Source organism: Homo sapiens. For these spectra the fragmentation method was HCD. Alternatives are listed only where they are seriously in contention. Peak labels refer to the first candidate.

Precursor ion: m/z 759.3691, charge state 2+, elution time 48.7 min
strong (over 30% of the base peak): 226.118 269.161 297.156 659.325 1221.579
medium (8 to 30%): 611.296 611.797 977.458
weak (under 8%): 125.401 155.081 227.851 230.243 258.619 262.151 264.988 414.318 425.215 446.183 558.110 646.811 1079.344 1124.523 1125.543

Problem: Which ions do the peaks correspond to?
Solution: 1221.58 y10; 226.12 b3; 297.16 b4; 659.33 y5; 269.16 a4; 611.80 y10^2+ iso1; 611.30 y10^2+; 977.46 y8; 155.08 b2; 646.81 y11^2+; 425.22 y3; 1124.52 y9; 262.15 y2

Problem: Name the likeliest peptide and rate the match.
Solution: PGAAPFGNFPHYSR
ID confidence: very high

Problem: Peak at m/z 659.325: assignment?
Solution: What appears at m/z 659.325 is y5, namely the last 5 residues (PHYSR), charge 1+.

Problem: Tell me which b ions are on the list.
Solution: b2, b3 and b4.